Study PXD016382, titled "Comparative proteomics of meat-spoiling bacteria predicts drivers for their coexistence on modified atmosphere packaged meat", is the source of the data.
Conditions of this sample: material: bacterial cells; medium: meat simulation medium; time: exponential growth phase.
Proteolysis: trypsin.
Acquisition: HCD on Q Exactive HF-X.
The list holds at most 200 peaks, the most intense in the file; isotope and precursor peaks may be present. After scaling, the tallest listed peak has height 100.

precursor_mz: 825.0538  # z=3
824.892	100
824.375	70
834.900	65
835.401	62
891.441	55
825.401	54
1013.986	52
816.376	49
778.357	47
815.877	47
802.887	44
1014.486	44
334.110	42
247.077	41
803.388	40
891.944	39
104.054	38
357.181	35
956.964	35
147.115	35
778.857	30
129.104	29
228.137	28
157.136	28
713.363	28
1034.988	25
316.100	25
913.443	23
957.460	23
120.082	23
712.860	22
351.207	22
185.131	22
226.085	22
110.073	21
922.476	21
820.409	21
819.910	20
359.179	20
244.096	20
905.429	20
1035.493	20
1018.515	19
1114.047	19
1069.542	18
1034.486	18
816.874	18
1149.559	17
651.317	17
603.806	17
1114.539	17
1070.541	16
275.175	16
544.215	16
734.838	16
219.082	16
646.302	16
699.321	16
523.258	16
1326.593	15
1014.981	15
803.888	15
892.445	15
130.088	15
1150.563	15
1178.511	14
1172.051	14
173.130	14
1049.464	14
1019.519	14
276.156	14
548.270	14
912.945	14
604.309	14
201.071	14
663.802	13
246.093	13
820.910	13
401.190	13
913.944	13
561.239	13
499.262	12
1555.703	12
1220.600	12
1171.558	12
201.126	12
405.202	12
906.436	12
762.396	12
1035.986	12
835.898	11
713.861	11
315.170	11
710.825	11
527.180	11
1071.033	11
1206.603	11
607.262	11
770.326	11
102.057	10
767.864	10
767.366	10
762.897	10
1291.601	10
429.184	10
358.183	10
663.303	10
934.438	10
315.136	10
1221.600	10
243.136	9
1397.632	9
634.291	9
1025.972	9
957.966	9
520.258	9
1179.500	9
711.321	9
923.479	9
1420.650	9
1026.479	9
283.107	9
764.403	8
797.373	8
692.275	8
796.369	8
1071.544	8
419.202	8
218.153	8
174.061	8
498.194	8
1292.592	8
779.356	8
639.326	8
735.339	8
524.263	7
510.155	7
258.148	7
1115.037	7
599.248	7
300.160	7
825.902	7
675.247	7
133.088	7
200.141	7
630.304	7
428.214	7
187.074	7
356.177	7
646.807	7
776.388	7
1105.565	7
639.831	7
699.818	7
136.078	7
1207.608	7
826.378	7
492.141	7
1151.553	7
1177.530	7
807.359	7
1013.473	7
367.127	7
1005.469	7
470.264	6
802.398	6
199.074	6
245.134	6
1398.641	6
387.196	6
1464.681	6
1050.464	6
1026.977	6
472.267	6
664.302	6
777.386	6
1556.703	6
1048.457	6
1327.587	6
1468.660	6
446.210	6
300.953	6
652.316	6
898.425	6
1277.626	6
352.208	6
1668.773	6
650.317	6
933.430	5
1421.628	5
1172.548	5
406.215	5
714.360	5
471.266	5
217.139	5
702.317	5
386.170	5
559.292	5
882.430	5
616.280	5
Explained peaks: 147.115: y1, 276.156: y2, 405.202: y3, 607.262: y5, 770.326: y6, 898.425: y7, 1326.593: y11, 663.802: y11^2, 1397.632: y12, 699.321: y12^2, 1468.660: y13, 734.838: y13^2, 1555.703: y14, 778.357: y14^2, 1668.773: y15, 834.900: y15^2, 891.441: y16^2, 956.964: y17^2, 1013.986: y18^2, 1114.047: y20^2, 1171.558: y21^2, 247.077: b2, 334.110: b3, 561.239: b5, 692.275: b6, 1034.988: b19^2, 129.104: y1-H2O, 130.088: y1-NH3, 258.148: y2-H2O, 387.196: y3-H2O, 882.430: y16-H2O^2, 316.100: b3-H2O, 429.184: b4-H2O, 544.215: b5-NH3, 1025.972: b19-H2O^2, 219.082: a2, 173.130: int SL-CO, 200.141: int LN-CO, 201.126: int SL, 217.139: int MI-CO, 228.137: int LN, 244.096: int QD, 245.134: int MI, 246.093: int NM, 315.170: int SLN, 359.179: int LNM, 446.210: int SLNM, 472.267: int LNMI, 102.057: imm E, 104.054: imm M, 136.078: imm Y, 664.302: y11^2+i, 699.818: y12^2+i, 735.339: y13^2+i, 778.857: y14^2+i, 779.356: y14^2+2i, 835.401: y15^2+i, 835.898: y15^2+2i, 891.944: y16^2+i, 892.445: y16^2+2i, 957.460: y17^2+i, 957.966: y17^2+2i, 1014.486: y18^2+i, 1014.981: y18^2+2i, 1026.479: b19-H2O^2+i, 1026.977: b19-H2O^2+2i, 1035.493: b19^2+i, 1035.986: b19^2+2i, 1114.539: y20^2+i, 1115.037: y20^2+2i, 1172.051: y21^2+i, 1172.548: y21^2+2i, 1327.587: y11+i, 1398.641: y12+i, 1556.703: y14+i
Leading candidate: MDSLNMILSAAGQQDKYSDEEK
Confidence: 99%
Formula: C102H165N27O40S2; Monoisotopic mass: 2472.1149 Da; Mass error: +10.0 ppm; Matched intensity: 43%; Bonds covered: 17 of 21; Observed mass: 2472.140 Da; Order taken from the database: G12-D15, S18-D19